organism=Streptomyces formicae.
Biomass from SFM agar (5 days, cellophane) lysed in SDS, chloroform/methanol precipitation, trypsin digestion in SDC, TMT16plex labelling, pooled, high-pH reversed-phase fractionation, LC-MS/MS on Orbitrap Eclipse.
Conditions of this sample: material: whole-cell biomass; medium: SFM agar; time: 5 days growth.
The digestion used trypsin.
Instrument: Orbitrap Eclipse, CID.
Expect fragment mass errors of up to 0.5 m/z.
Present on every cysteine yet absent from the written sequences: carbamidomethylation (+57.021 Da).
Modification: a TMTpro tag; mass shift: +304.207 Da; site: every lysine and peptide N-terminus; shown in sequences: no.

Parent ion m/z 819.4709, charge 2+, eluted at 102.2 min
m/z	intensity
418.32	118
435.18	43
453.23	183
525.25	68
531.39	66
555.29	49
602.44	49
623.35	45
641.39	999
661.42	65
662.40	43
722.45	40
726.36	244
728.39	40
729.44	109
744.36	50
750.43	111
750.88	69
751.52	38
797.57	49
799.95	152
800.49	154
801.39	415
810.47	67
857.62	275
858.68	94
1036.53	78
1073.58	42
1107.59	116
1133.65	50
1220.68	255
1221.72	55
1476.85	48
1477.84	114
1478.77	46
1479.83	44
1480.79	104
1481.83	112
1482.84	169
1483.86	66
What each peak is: 1036.53 is y8, 1107.59 is y9 +A, 1220.68 is y10 +L, 418.32 is b1 +I, 531.39 is b2 +L, 602.44 is b3 +A, 1073.58 is b8-H2O, 810.47 is prec-H2O^2, 1221.72 is y10 13C
Interpretation: ILATSLSTWWR
Est. probability: 0.90
Modifications: only the fixed ones
Theoretical neutral mass: 1636.9262 Da
Precursor mass error: +0.7 ppm
Protein: Uricase (KY5_6544, A0A291QJ10)
Species: Streptomyces formicae
Precursor neutral mass: 1636.927 Da